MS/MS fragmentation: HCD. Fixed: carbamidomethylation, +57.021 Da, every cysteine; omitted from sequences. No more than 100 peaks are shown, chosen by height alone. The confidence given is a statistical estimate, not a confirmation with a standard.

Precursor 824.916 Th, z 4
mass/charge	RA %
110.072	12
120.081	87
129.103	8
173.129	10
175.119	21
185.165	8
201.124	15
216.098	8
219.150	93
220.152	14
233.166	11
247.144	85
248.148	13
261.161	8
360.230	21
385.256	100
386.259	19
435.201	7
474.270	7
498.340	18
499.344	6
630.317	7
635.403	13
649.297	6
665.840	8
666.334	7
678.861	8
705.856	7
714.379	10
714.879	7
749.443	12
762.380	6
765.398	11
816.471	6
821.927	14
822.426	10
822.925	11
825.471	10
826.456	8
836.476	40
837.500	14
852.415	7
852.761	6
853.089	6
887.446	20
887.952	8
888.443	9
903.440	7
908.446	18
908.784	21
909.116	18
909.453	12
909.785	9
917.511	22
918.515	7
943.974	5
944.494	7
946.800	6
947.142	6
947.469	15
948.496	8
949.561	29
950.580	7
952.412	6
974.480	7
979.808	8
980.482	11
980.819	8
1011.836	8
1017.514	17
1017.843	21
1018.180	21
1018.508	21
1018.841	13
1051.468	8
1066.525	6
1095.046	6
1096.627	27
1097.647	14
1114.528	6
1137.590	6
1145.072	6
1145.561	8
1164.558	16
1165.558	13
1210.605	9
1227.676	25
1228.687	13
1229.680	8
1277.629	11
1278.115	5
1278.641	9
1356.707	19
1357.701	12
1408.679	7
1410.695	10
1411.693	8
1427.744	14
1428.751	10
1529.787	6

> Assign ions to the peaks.
- 175.119: y(1) +R
- 385.256: y(3) +PL
- 498.340: y(4) +I
- 635.403: y(5) +H
- 749.443: y(6) +N
- 836.476: y(7) +S
- 949.561: y(8) +L
- 1096.627: y(9) +F
- 1227.676: y(10) +M
- 1356.707: y(11) +E
- 678.861: y(11)++
- 1427.744: y(12) +A
- 714.379: y(12)++
- 821.927: y(14)++ +NT
- 887.446: y(15)++ +M
- 943.974: y(16)++ +L
- 1145.072: y(20)++
- 1278.115: y(22)++ +HE
- 852.415: y(22)+++
- 908.446: y(24)+++ +PA
- 946.800: y(25)+++ +D
- 979.808: y(26)+++ +V
- 1017.514: y(27)+++ +I
- 1066.525: y(28)+++ +F
- 247.144: b(2) +VF
- 360.230: b(3) +I
- 1210.605: b(11)
- 1410.695: b(13) +AE
- 705.856: b(13)++
- 762.380: b(14)++ +L
- 219.150: a(2)
- 173.129: LS-CO internal
- 201.124: LS internal
- 216.098: NT internal
- 233.166: FI-CO internal
- 261.161: FI internal
- 435.201: PAHE internal
- 110.072: imm H
- 120.081: imm F
- 220.152: a(2) isotope
- 248.148: b(2) isotope
- 386.259: y(3) isotope
- 499.344: y(4) isotope
- 714.879: y(12)++ isotope
- 822.426: y(14)++ isotope
- 822.925: y(14)++ 2nd isotope
- 887.952: y(15)++ isotope
- 908.784: y(24)+++ isotope
- 909.116: y(24)+++ 2nd isotope
- 909.453: y(24)+++ 3rd isotope
- 947.142: y(25)+++ isotope
- 947.469: y(25)+++ 2nd isotope
- 1017.843: y(27)+++ isotope
- 1018.180: y(27)+++ 2nd isotope
- 1018.508: y(27)+++ 3rd isotope
- 1228.687: y(10) isotope
- 1229.680: y(10) 2nd isotope
- 1357.701: y(11) isotope
- 1411.693: b(13) isotope
- 1428.751: y(12) isotope

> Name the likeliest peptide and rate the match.
1) VFIVDPAHETTAELMNTAEMFLSNHIPLR (0.99)

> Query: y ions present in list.
y1, y3, y4, y5, y6, y7, y8, y9, y10, y11, y12, y14, y15, y16, y20, y22, y24, y25, y26, y27 and y28.

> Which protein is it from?
UDP-glucose:glycoprotein glucosyltransferase 1 (UGGT1, Q9NYU2), residues 500 to 528.

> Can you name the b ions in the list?
b2, b3, b11, b13 and b14.